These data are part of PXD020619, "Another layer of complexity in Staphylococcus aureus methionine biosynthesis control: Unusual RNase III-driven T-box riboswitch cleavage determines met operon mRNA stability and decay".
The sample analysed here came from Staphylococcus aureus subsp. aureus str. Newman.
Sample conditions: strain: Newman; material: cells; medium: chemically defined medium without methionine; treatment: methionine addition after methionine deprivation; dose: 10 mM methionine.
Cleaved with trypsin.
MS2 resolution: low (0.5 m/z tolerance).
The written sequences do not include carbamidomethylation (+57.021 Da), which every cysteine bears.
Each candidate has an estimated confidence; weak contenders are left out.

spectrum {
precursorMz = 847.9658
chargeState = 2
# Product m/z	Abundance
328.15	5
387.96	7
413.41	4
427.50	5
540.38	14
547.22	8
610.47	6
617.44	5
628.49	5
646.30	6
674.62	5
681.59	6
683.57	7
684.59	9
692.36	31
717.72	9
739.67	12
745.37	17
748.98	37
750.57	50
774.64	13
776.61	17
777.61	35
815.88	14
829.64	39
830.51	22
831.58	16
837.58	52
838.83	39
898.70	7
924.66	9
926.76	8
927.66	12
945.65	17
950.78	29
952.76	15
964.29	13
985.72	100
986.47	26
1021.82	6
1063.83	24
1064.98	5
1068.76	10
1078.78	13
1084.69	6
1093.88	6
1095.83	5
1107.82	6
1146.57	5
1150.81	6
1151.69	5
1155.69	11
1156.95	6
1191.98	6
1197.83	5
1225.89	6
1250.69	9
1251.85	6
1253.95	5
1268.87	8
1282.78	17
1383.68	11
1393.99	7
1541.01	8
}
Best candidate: VVITGM[Oxidation]GALSPIGNDVK[Label:13C(6)15N(2)]
P(correct): 99%
Other candidates: none
Monoisotopic mass: 1693.9164 Da | Precursor mass error: +0.4 ppm | Backbone bonds with an ion: 11 of 16 | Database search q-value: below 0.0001 | Protein's organism: Staphylococcus aureus | Measured neutral mass: 1693.917 Da
Fragment matches: y8 = 837.58; y7 = 750.57; p-H2O^2 = 838.83; y15^2 = 748.98; y14^2 = 692.36; y9 = 950.78; b8 = 745.37; b10 = 945.65; y13 = 1282.78; y5 = 540.38; y11 = 1078.78; b10-H2O = 927.66; y14 = 1383.68; b12 = 1155.69; b16 = 1541.01; y14-H2O^2 = 683.57; y12 = 1225.89; y10 = 1021.82; b7 = 674.62; b6 = 617.44; b4 = 413.41